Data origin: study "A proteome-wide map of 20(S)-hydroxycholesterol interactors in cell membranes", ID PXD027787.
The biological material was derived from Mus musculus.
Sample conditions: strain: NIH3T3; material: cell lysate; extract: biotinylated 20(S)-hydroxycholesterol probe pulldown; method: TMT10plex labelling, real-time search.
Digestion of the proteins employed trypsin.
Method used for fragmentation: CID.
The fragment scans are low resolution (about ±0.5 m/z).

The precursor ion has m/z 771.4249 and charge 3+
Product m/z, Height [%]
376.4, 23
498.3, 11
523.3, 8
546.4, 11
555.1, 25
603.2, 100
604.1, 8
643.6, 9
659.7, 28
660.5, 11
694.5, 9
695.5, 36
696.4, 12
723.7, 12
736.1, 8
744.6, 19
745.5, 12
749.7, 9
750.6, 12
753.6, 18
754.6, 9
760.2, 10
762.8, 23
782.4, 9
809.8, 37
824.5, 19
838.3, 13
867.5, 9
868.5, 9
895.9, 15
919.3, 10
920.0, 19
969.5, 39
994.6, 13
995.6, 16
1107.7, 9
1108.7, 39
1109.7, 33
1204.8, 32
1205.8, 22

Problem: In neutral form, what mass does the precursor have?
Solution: 2311.253 Da [(m/z − 1.00728) × 3].

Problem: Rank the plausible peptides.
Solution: LNHNAAFVQIPIGLEGDFK[+229.1629], almost certain, 99%

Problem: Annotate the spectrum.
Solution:
m/z 603.2: y9++
m/z 969.5: b18++
m/z 1108.7: b10
m/z 809.8: b15++
m/z 695.5: y4
m/z 1109.7: b10 isotope
m/z 1204.8: y9
m/z 659.7: y10++
m/z 555.1: b10++
m/z 376.4: y1
m/z 824.5: y5
m/z 995.6: b9
m/z 895.9: b17++
m/z 994.6: y7
m/z 838.3: b16++
m/z 696.4: y4 isotope
m/z 723.7: y11++
m/z 498.3: b9++
m/z 867.5: b8
m/z 1107.7: y8
m/z 523.3: y2
m/z 736.1: b14-H2O++

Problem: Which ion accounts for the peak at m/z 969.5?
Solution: The signal at m/z 969.5 corresponds to b18++, namely the first 18 residues (LNHNAAFVQIPIGLEGDF), charge 2+.